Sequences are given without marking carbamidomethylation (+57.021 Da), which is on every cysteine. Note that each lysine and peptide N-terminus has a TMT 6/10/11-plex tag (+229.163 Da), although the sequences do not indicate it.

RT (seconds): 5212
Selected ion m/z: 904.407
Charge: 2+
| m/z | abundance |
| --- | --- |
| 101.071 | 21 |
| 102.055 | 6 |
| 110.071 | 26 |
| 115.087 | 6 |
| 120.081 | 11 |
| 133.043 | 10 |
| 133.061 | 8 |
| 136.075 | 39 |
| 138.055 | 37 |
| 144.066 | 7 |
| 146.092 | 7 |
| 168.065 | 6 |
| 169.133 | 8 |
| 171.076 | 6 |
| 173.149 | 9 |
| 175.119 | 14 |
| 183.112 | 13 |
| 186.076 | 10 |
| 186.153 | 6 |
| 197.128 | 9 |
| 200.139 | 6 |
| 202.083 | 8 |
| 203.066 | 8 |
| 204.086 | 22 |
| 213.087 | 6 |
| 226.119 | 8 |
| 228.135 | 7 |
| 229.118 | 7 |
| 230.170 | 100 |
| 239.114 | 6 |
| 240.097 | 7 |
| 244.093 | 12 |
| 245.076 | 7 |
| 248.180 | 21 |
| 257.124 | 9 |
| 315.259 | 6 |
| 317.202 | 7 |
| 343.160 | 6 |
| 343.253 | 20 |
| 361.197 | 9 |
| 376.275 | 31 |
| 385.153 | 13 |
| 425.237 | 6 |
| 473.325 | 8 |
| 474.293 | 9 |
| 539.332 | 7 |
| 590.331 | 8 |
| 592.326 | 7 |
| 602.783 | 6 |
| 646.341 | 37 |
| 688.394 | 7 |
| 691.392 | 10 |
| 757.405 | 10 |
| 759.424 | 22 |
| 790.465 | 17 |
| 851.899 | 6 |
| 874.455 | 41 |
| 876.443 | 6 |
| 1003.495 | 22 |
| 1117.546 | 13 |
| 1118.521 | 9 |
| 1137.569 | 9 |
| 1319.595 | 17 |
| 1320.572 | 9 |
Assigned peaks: 230.170 (whole tag), 874.455 (b6), 646.341 (b4), 759.424 (b5), 1003.495 (b7), 101.071 (Q immonium), 343.253 (b1), 1319.595 (b10), 1117.546 (b8), 474.293 (b2), 102.055 (E immonium), 343.160 (y3-H2O), 315.259 (a1)
Sequence: LMGDLDENSDQQVD (0.90)
Formula: C70[13C]4H119N18[15N]O31S
Calculated mass: 1806.8145 Da
Share of listed intensity explained: 37%
Backbone bonds with an ion: 8 of 13
Observed mass: 1806.799 Da
Residues whose order the peaks leave open: G3-D4, S9-D10, Q11-D14

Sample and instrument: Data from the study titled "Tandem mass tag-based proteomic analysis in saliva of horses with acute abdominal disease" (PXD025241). This sample is of Equus caballus origin. The protease here was trypsin. Mass spectrometer: Q Exactive Plus.